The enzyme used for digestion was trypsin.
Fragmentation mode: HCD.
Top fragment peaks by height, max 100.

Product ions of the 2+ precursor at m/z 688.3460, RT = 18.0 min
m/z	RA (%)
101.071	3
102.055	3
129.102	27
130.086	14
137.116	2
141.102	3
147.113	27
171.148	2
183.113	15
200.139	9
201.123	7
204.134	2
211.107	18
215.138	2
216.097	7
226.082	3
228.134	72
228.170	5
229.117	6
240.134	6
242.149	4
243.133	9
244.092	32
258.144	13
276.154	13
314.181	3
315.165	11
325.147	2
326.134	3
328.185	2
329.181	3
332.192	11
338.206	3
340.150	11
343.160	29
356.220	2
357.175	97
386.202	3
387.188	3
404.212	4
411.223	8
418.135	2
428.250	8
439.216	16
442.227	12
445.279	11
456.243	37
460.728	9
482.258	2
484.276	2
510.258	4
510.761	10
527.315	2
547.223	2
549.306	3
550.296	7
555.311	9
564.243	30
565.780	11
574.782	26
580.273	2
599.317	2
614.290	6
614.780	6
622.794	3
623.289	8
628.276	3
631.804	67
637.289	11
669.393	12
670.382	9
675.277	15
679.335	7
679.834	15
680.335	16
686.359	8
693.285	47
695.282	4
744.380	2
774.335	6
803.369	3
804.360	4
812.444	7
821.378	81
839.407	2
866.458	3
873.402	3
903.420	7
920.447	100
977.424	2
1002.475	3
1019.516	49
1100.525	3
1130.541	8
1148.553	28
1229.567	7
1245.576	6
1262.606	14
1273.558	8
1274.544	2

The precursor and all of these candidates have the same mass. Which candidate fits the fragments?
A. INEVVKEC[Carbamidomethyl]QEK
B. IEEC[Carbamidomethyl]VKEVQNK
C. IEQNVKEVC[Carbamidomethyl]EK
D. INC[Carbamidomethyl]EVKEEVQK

The answer is A. Ion types: b and y; matched: 19 for A, 5 for B, 7 for C and 10 for D.

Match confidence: 99%
Interpreted peaks: Imm-Q 101.071, Imm-E 102.055, y1-H2O 129.102, y1-NH3 130.086, y1 147.113, a2 200.139, int(EV-CO) 201.123, b2-NH3 211.107, int(NE-CO) 216.097, int(NE-H2O) 226.082, b2 228.134, int(VK) 228.170, int(EV) 229.117, int(NE) 244.092, y2-H2O 258.144, y2 276.154, int(NEV-H2O) 325.147, int(EVV) 328.185, a3 329.181, b3-NH3 340.150, int(NEV) 343.160, b3 357.175, y3-H2O 386.202, y3-NH3 387.188, y3 404.212, int(EC[Carbamidomethyl]Q) 418.135, a4 428.250, b4-NH3 439.216, int(NEVV) 442.227, b4 456.243, y7²⁺ 460.728, y8²⁺ 510.258, a5 527.315, b5 555.311, y4 564.243, y9-H2O²⁺ 565.780, y9²⁺ 574.782, y10-H2O²⁺ 622.794, y10-NH3²⁺ 623.289, y10²⁺ 631.804, y5-H2O 675.277, p-H2O²⁺ 679.335, p-NH3²⁺ 679.834, p-NH3²⁺ 13C 680.335, y5 693.285, y6-H2O 803.369, y6-NH3 804.360, b7 812.444, y6 821.378, y7-NH3 903.420, y7 920.447, y8 1019.516, y9-H2O 1130.541, y9 1148.553, y10-NH3 1245.576, y10 1262.606